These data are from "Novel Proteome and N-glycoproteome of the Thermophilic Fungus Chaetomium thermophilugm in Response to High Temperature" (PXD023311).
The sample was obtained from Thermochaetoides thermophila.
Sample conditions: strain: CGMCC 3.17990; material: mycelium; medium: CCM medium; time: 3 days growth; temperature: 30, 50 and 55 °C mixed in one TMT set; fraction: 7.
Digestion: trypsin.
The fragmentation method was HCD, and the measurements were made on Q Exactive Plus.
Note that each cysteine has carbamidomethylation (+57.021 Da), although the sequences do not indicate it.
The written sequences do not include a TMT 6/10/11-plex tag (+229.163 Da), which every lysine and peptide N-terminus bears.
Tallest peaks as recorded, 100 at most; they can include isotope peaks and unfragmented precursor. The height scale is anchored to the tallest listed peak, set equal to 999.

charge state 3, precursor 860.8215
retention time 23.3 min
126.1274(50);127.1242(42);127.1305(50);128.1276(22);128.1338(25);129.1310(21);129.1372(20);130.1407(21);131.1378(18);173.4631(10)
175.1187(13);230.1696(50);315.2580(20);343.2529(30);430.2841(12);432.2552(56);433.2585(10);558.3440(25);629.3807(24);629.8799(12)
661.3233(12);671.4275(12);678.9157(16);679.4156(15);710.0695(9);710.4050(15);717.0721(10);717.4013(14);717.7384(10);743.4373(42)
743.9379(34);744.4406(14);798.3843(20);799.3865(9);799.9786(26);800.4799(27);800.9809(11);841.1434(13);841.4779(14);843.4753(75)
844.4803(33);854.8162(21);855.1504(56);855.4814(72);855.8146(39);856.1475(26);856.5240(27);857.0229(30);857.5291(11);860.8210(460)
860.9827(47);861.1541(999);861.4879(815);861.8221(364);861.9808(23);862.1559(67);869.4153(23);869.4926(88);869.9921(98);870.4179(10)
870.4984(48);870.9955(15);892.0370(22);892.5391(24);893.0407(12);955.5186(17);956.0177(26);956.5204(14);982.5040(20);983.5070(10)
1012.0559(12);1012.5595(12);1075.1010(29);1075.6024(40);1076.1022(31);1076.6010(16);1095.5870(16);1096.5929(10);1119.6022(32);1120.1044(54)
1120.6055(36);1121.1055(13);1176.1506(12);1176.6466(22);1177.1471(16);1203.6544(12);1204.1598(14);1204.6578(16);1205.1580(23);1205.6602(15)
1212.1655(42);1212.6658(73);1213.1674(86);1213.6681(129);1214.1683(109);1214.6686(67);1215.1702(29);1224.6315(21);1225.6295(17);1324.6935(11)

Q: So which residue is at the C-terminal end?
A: Arginine, i.e. R.

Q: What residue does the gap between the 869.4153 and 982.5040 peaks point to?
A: Between the peaks lies a gap of 113.0887, matching leucine or isoleucine (L/I), for which the residue mass is 113.0841.

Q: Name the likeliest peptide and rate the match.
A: {"ISQIGDGKVEIIAHNDLSGR": "99%"}

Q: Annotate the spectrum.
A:
- 175.1187: y1+
- 432.2552: y4+
- 661.3233: y6+
- 798.3843: y7+
- 869.4153: y8+
- 982.5040: y9+
- 1095.5870: y10+
- 1224.6315: y11+
- 869.4926: y14++
- 955.5186: y16++
- 1012.0559: y17++
- 1119.6022: y19++
- 343.2529: b1+
- 430.2841: b2+
- 558.3440: b3+
- 671.4275: b4+
- 843.4753: b6+
- 629.3807: b8++
- 678.9157: b9++
- 743.4373: b10++
- 799.9786: b11++
- 856.5240: b12++
- 892.0370: b13++
- 1075.1010: b16++
- 315.2580: a1+
- 854.8162: prec-H2O+++
- 855.1504: prec-NH3+++
- 860.8210: prec+++
- 230.1696: tag ion
- 126.1274: reporter ion
- 127.1242: reporter ion
- 127.1305: reporter ion
- 128.1276: reporter ion
- 128.1338: reporter ion
- 129.1310: reporter ion
- 129.1372: reporter ion
- 130.1407: reporter ion
- 131.1378: reporter ion
- 433.2585: y4+ 13C
- 629.8799: b8++ 13C
- 679.4156: b9++ 13C
- 743.9379: b10++ 13C
- 744.4406: b10++ 13C2
- 799.3865: y7+ 13C
- 800.4799: b11++ 13C
- 800.9809: b11++ 13C2
- 844.4803: b6+ 13C
- 855.4814: prec-NH3+++ 13C
- 855.8146: prec-NH3+++ 13C2
- 856.1475: prec-NH3+++ 13C3
- 857.0229: b12++ 13C
- 857.5291: b12++ 13C2
- 861.1541: prec+++ 13C
- 861.4879: prec+++ 13C2
- 861.8221: prec+++ 13C3
- 869.9921: y14++ 13C
- 870.4179: y8+ 13C
- 870.4984: y14++ 13C2
- 870.9955: y14++ 13C3
- 892.5391: b13++ 13C
- 893.0407: b13++ 13C2
- 956.0177: y16++ 13C
- 956.5204: y16++ 13C2
- 983.5070: y9+ 13C
- 1012.5595: y17++ 13C
- 1075.6024: b16++ 13C
- 1076.1022: b16++ 13C2
- 1076.6010: b16++ 13C3
- 1096.5929: y10+ 13C
- 1120.1044: y19++ 13C
- 1120.6055: y19++ 13C2
- 1121.1055: y19++ 13C3
- 1225.6295: y11+ 13C

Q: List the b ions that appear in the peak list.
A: b1, b2, b3, b4, b6, b8, b9, b10, b11, b12, b13 and b16.

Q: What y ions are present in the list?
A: y1, y4, y6, y7, y8, y9, y10, y11, y14, y16, y17 and y19.

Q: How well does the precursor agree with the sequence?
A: Theoretical m/z 860.8218; mass error -0.4 ppm.

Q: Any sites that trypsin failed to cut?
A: 1; cleavage was missed after K8.